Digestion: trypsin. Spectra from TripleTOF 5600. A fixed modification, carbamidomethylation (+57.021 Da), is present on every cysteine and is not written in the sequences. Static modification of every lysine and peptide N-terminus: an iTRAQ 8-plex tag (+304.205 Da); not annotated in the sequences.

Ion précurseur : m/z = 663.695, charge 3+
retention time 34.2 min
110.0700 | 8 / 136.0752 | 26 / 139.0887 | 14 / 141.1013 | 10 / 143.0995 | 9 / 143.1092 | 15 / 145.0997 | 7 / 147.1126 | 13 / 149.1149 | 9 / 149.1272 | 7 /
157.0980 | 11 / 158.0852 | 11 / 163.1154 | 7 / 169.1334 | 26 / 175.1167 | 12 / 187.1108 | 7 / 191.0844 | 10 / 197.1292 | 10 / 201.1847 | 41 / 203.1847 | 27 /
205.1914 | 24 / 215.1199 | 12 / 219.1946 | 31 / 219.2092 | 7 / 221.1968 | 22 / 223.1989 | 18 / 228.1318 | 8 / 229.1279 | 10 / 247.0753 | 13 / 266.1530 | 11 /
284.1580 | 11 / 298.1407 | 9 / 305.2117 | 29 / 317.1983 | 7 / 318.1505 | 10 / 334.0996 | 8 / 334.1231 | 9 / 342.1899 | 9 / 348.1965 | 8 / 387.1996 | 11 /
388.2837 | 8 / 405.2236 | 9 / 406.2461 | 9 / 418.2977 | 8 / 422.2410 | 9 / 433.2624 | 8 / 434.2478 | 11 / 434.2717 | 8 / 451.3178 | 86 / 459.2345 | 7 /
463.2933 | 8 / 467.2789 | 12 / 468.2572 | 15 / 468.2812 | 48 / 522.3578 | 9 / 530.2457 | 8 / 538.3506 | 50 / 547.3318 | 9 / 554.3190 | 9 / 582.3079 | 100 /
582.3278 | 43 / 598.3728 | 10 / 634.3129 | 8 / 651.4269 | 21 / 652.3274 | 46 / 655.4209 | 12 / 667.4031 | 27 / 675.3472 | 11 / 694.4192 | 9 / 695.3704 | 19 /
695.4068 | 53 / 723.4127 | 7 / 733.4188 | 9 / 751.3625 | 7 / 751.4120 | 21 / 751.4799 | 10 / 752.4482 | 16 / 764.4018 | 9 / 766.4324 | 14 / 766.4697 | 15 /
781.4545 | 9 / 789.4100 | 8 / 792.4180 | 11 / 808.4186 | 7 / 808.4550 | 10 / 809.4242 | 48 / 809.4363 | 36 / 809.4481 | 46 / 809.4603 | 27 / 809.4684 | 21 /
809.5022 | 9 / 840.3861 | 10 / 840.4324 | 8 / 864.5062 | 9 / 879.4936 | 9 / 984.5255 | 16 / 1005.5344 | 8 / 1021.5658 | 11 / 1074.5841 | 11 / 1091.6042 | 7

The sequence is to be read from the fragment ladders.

The precursor has m/z 663.695 and charge 3+, which gives a neutral mass of 1988.063 Da.

In the y series, reading runs from the C-terminus and begins at water plus a proton (19.018):
y1 451.3178: +432.3000 = K(+304.21)
y2 538.3506: +87.0328 = S
y3 651.4269: +113.0763 = L/I
y4 766.4697: +115.0428 = D
y6 984.5255: +218.0558 = a gap, perhaps A + M(+15.99), or M + S
MH+ minus the last y ion: 1004.54 = a gap that this step does not resolve

Reading from the N-terminal end, the b series starts at a proton (1.007):
b1 468.2812: +467.2739 = Y with the terminal +304.21
b2 582.3278: +114.0466 = N
b3 695.4068: +113.0790 = L/I
b4 809.4481: +114.0413 = N

Joining the ladders at b 809.4481 and y 984.5255: 196.10 = a gap, perhaps P + V

Putting the steps together: YNLN[gap 196.10][gap 218.0558]DLSK. This is not a full sequence. I and L are not distinguished.

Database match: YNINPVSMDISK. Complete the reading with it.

The gap of 196.10 is PV, calculated 196.121.
The gap of 218.0558 is SM, calculated 218.073.
Calculated mass 1988.086 Da; observed 1988.063 Da.

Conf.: 99%
Labelled peaks:
451.3178 → y1+ +K
538.3506 → y2+ +S
651.4269 → y3+ +I
766.4697 → y4+ +D
984.5255 → y6+ +SM
468.2812 → b1+ +Y
582.3278 → b2+ +N
695.4068 → b3+ +I
809.4481 → b4+ +N
879.4936 → y5-H2O+
582.3079 → y8-NH3++
792.4180 → b4-NH3+
1074.5841 → b7-H2O+
554.3190 → a2+
667.4031 → a3+
781.4545 → a4+
318.1505 → int VSM
136.0752 → imm(Y)
305.2117 → intact tag